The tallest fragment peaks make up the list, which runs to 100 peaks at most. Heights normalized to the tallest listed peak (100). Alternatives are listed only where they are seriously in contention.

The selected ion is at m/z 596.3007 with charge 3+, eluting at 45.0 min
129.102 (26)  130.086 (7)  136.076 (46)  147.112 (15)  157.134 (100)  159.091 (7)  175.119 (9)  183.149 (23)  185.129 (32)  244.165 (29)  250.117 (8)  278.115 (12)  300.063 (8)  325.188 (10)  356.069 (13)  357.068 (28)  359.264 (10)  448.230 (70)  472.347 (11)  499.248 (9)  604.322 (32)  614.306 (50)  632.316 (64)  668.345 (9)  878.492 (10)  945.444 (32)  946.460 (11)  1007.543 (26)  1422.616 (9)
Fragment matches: 147.112 [y1 +K], 244.165 [y2 +P], 668.345 [y5 +YNF], 945.444 [y7 +NY], 448.230 [b4], 632.316 [b6 +PS], 129.102 [y1-H2O], 130.086 [y1-NH3], 614.306 [b6-H2O], 604.322 [a6], 250.117 [int. NY-CO], 278.115 [int. NY], 325.188 [int. PLN], 136.076 [imm(Y)]
Suggested sequence: RGAYPSPLNYYNFPK (prob. 90%)
Elemental formula: C85H119N21O22 | Precursor mass error: -2.0 ppm | Bonds covered: 6 of 14 | Protein's organism: Saccharomyces cerevisiae | Neutral mass: 1785.880 Da | Stretches of unproven order: R1-Y4, P5-S6, P7-L8, N9-Y10, Y11-F13

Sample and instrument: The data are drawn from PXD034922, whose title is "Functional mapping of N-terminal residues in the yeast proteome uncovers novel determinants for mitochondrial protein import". This sample is of Saccharomyces cerevisiae origin. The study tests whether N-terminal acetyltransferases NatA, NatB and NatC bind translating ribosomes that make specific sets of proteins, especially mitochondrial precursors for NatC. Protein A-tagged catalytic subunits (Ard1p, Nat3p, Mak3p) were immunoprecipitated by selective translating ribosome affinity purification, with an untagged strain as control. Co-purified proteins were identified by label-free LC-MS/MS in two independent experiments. Sample conditions: strain: BY4741; material: cells; genotype: ARD1-protein A tagged; treatment: bait Ard1p (NatA); extract: IgG affinity purification of translating ribosomes (sel-TRAP). Digestion protease: trypsin. For these measurements the instrument was Q Exactive and fragmentation was done by HCD.